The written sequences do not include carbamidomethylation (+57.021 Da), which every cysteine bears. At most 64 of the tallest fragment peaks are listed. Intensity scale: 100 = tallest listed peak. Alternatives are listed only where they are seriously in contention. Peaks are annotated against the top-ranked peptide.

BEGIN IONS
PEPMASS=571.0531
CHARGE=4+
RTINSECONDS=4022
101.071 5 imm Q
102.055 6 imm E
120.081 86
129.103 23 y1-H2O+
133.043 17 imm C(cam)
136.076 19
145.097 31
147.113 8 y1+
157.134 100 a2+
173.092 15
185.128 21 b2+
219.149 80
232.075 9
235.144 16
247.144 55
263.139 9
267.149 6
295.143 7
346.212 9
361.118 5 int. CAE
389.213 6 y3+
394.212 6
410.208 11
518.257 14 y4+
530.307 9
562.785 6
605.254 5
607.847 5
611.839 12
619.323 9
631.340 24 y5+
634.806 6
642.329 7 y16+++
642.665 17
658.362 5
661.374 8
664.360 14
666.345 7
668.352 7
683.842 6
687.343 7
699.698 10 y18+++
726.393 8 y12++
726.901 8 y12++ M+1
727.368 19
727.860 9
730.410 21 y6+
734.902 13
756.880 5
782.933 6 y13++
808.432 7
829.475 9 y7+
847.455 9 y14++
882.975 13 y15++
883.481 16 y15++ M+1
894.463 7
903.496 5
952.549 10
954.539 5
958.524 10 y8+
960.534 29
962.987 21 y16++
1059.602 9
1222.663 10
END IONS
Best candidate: AITACAELHDLKEVVLENQK
How sure: 99%
Mods: only the fixed ones; Elemental formula: C98H165N27O33S; Calculated monoisotopic mass: 2280.1784 Da; Backbone bonds with an ion: 13 of 19; Taxon: Homo sapiens; Order not fixed by the main ion series: A1-I2, T3-A4, H9-K12, N18-Q19

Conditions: Source species: Homo sapiens. Proteolysis was carried out with trypsin. Fragmentation was done with HCD.